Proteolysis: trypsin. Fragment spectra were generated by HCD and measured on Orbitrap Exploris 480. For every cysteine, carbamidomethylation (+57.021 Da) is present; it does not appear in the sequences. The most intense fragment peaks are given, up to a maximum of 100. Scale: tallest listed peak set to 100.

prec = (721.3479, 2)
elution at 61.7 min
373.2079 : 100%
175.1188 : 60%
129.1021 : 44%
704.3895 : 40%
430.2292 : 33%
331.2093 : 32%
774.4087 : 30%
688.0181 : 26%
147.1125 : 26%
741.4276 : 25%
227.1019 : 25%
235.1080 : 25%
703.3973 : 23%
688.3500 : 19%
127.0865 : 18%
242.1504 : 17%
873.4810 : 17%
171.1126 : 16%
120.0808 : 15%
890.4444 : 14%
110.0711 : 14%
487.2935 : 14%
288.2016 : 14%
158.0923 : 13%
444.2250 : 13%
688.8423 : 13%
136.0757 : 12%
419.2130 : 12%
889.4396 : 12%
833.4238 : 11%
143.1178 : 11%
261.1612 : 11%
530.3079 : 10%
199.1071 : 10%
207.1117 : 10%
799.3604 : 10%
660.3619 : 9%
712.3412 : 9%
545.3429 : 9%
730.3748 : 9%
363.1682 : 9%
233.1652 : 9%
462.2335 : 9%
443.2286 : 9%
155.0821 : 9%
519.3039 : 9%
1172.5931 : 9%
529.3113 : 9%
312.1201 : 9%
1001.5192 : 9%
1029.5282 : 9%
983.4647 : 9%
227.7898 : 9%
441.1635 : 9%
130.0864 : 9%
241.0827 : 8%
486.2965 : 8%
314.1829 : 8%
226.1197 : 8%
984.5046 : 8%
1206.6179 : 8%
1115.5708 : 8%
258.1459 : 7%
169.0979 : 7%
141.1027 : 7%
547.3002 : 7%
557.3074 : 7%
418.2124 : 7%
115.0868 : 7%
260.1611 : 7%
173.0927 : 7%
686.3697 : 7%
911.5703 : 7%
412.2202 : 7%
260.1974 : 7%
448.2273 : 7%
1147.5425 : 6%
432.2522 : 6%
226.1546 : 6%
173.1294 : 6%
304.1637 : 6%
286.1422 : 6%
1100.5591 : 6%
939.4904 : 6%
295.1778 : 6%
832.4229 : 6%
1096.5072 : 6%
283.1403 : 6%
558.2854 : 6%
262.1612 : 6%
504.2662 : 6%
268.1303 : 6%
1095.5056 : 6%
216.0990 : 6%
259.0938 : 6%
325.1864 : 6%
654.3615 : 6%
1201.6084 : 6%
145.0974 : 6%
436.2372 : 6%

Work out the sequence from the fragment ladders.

The uncharged mass of the precursor at m/z 721.3479 (2+) is 1440.681 Da.

Here is the y series, read from the C-terminus and starting from water plus a proton (19.018):
y1 175.1188: +156.1010 = R
y2 304.1637: +129.0449 = E
y3 432.2522: +128.0885 = K
y4 545.3429: +113.0907 = L/I
y5 660.3619: +115.0190 = D
y6 774.4087: +114.0468 = N
y7 873.4810: +99.0723 = V
From the final y ion to the whole peptide (MH+): 568.21 = an open gap

The b series is read from the N-terminus and starts from a proton (1.007):
b? 312.1201: +311.1128 = an open gap
b? 441.1635: +129.0434 = E

From b 441.1635, y 873.4810 and the neutral mass: 128.05 = Q

Result: [311.1128]EQVNDLKER, incomplete where a mass is shown. Each L may be isoleucine.

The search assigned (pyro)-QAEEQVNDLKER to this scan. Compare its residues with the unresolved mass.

(pyro)-QAE accounts for the 311.1128 gap (calc. 311.112).
Its calculated mass is 1440.684 Da, and the precursor gives 1440.681.

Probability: 99%
Fragment assignments: 155.0821 a2; 158.0923 y1-NH3; 175.1188 y1; 304.1637 y2; 312.1201 b3; 432.2522 y3; 441.1635 b4; 545.3429 y4; 660.3619 y5; 712.3412 prec-H2O++; 774.4087 y6; 873.4810 y7; 984.5046 y8-NH3; 1001.5192 y8